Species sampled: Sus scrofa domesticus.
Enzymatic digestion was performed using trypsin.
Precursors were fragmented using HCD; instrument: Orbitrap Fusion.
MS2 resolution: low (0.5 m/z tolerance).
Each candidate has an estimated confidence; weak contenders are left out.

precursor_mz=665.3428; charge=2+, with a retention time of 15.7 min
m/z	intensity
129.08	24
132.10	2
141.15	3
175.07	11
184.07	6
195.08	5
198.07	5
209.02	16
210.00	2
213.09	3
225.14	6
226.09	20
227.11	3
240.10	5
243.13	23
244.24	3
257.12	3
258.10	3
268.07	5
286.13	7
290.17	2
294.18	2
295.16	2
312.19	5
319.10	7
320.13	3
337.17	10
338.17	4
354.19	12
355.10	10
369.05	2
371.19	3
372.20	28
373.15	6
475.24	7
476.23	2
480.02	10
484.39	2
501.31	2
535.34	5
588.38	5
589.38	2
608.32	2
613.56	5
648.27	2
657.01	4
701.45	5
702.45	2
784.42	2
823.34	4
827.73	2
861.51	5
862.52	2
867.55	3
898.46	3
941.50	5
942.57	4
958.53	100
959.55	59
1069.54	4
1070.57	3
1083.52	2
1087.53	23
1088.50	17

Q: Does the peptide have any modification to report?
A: The answer is yes: carbamidomethylation on C5.

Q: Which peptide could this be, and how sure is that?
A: NKEPC[+57.0215]LLYHR [0.99]

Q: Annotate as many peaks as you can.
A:
mz,ion
175.07,y1
312.19,y2
475.24,y3
588.38,y4
701.45,y5
861.51,y6
958.53,y7
480.02,y7 2+
1087.53,y8
243.13,b2
372.20,b3
294.18,y2-H2O
295.16,y2-NH3
941.50,y7-NH3
1069.54,y8-H2O
225.14,b2-H2O
226.09,b2-NH3
354.19,b3-H2O
373.15,b3 M+1
476.23,y3 M+1
589.38,y4 M+1
702.45,y5 M+1
862.52,y6 M+1
959.55,y7 M+1
1088.50,y8 M+1

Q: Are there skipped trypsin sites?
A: Yes: after K2 (1 in all).

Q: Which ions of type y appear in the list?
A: y1, y2, y3, y4, y5, y6, y7 and y8.